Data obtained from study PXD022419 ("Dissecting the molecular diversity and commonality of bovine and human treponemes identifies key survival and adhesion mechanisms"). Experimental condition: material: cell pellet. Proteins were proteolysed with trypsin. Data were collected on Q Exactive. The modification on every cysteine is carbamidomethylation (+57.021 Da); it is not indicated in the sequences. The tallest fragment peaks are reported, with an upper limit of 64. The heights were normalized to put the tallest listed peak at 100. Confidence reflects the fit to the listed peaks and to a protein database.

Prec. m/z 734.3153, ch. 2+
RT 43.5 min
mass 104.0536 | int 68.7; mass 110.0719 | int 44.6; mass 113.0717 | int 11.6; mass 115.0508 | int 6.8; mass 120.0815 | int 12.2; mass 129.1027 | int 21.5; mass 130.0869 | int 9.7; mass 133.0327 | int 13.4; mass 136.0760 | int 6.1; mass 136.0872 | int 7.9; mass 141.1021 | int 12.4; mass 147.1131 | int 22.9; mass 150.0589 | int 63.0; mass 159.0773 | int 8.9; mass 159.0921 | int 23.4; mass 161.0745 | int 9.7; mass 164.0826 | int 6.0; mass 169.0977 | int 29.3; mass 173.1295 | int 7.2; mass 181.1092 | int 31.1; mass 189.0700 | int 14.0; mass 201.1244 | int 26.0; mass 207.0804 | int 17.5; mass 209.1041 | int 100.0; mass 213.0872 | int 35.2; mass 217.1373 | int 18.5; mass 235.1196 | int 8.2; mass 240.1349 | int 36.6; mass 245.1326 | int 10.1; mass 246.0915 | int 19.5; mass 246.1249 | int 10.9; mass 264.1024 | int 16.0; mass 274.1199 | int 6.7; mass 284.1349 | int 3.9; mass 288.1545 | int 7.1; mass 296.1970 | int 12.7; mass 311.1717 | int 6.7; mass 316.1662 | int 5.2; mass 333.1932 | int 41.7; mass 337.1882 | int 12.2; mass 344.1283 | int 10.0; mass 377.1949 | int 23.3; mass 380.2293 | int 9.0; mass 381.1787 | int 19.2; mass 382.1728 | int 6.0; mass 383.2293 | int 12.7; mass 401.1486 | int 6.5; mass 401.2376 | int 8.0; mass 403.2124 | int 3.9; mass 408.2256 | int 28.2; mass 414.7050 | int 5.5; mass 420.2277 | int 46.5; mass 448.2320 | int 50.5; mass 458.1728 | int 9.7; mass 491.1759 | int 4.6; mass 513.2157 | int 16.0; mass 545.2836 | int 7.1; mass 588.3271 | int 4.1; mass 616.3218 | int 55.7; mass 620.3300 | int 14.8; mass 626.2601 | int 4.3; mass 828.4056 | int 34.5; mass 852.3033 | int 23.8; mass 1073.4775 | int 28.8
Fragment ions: {"150.06": "y1 +M", "207.08": "y2 +G", "264.10": "y3 +G", "852.30": "y9", "209.10": "b2 +HA", "377.19": "b4 +PA", "448.23": "b5 +A", "545.28": "b6 +P", "616.32": "b7 +A", "828.41": "b9 +PD", "414.71": "b9(2+)", "1073.48": "b12 +MGG", "189.07": "y2-H2O", "246.09": "y3-H2O", "181.11": "a2", "588.33": "a7", "115.05": "GG internal", "141.10": "AP-CO internal", "169.10": "AP internal", "213.09": "PD internal", "240.13": "APA internal", "311.17": "APAA internal", "337.19": "PAAP internal", "344.13": "PDM internal", "381.18": "PAPD internal", "401.15": "PDMG internal", "408.23": "PAAPA internal", "458.17": "PDMGG internal", "104.05": "imm(M)", "110.07": "imm(H)"}
Top candidate: HAPAAPAPDMGGMGGM
Match confidence: very strong, 99%
Also possible: nothing close
Mods: none | Elemental formula: C60H94N18O19S3 | Precursor error: +3.8 ppm | Matched intensity: 65% | Backbone bonds with an ion: 10 of 15 | Peptide ends: one end was not made by the enzyme | Residues the ladder does not order: H1-A2, P3-A4, P8-D9, M10-G12